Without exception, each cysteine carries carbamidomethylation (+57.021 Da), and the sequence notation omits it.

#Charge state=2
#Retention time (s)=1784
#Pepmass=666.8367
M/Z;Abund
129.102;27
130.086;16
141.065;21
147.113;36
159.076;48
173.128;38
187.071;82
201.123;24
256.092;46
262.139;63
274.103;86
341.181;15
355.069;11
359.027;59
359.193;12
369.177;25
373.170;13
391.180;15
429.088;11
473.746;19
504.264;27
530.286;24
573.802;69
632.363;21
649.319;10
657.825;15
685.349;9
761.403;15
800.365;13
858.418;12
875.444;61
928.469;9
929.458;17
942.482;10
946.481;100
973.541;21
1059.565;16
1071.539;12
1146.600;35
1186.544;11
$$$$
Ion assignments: 147.11 [y1 +K] | 262.14 [y2 +D] | 391.18 [y3 +E] | 504.26 [y4 +L] | 632.36 [y5 +K] | 761.40 [y6 +E] | 875.44 [y7 +N] | 946.48 [y8 +A] | 473.75 [y8++] | 1059.57 [y9 +L] | 530.29 [y9++] | 1146.60 [y10 +S] | 573.80 [y10++] | 187.07 [b2 +GE] | 274.10 [b3 +S] | 942.48 [b9] | 129.10 [y1-H2O] | 130.09 [y1-NH3] | 373.17 [y3-H2O] | 858.42 [y7-NH3] | 928.47 [y8-H2O] | 929.46 [y8-NH3] | 256.09 [b3-H2O] | 369.18 [b4-H2O] | 159.08 [a2] | 657.83 [parent-H2O++] | 173.13 [int(SL-CO)] | 201.12 [int(SL)]
What it could be: {"GESLANEKLEDK": "99%"}
Modifications: none | Monoisotopic mass: 1331.6569 Da | Mass error: +1.5 ppm | Intensity explained: 82% | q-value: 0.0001 | Source protein: Subtilisin-like protease SBT5.3 (AXG93_1409s1070, A0A176WHY1) | Protein's organism: Marchantia polymorpha | Order taken from the database: G1-E2

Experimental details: Sample organism: Marchantia polymorpha. The proteins underwent trypsin digestion. Instrument = Q Exactive Plus; fragmentation = HCD.